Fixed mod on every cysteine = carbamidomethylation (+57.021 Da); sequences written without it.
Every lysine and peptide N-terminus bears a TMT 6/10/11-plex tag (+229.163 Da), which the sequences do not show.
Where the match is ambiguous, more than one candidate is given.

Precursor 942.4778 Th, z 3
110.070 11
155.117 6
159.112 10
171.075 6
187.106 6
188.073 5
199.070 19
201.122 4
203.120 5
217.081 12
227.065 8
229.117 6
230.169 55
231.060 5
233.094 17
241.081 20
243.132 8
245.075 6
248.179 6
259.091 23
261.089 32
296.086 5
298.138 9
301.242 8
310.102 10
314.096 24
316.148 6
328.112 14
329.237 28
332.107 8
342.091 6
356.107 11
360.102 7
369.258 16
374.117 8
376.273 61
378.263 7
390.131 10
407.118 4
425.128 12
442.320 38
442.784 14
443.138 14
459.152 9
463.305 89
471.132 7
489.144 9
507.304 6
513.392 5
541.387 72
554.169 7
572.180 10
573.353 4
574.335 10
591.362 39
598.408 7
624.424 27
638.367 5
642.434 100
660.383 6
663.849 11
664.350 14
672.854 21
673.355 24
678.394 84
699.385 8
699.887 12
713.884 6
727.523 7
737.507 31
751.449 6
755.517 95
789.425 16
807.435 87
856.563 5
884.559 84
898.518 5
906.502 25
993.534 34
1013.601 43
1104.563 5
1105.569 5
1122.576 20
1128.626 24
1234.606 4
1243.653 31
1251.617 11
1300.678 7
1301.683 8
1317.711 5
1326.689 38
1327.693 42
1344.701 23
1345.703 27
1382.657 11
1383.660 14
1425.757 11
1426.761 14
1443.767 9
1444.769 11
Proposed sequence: VLVTIEEDDTVMEESVESQSK
Confidence: 99%
Modifications: only the fixed ones | Monoisotopic mass: 2824.4305 Da | Explained intensity: 84% | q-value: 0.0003 | Neutral mass: 2824.412 Da
Assignments:
m/z 642.434: b4
m/z 755.517: b5
m/z 463.305: y2
m/z 807.435: y5
m/z 884.559: b6
m/z 678.394: y4
m/z 541.387: b3
m/z 376.273: y1
m/z 230.169: intact tag
m/z 1013.601: b7
m/z 1327.693: b10-H2O iso1
m/z 591.362: y3
m/z 1326.689: b10-H2O
m/z 442.320: b2
m/z 993.534: y7
m/z 261.089: internal ME
m/z 737.507: b5-H2O
m/z 1243.653: b9
m/z 329.237: b1
m/z 624.424: b4-H2O
m/z 1345.703: b10 iso1
m/z 906.502: y6
m/z 314.096: internal DDT-H2O
m/z 1128.626: b8
m/z 259.091: internal EE
m/z 1344.701: b10
m/z 241.081: internal EE-H2O
m/z 1122.576: y8
m/z 199.070: internal DT-H2O
m/z 233.094: internal ME-CO
m/z 789.425: y5-H2O
m/z 1383.660: y10 iso1
m/z 1426.761: b11-H2O iso1
m/z 217.081: internal DT
m/z 1382.657: y10
m/z 1444.769: b11 iso1
m/z 1425.757: b11-H2O
m/z 1251.617: y9
m/z 356.107: internal EED-H2O
m/z 159.112: internal SV-CO
m/z 574.335: y3-NH3
m/z 390.131: internal MEE
m/z 1443.767: b11
m/z 298.138: internal DTV-H2O
m/z 489.144: internal EEDD
m/z 227.065: internal ED-H2O
m/z 374.117: internal EED
m/z 243.132: internal IE
m/z 301.242: a1
m/z 332.107: internal DDT
m/z 360.102: internal EDD
m/z 727.523: a5
m/z 187.106: internal SV
m/z 660.383: y4-H2O
m/z 342.091: internal EDD-H2O
m/z 316.148: internal DTV
m/z 229.117: internal VE
m/z 245.075: internal ED
m/z 1105.569: y8-H2O iso1
m/z 856.563: a6
m/z 1104.563: y8-H2O
m/z 513.392: a3
m/z 231.060: internal DD
m/z 201.122: internal VT
m/z 573.353: y3-H2O

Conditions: Proteins were digested with trypsin. The method of fragmentation was HCD.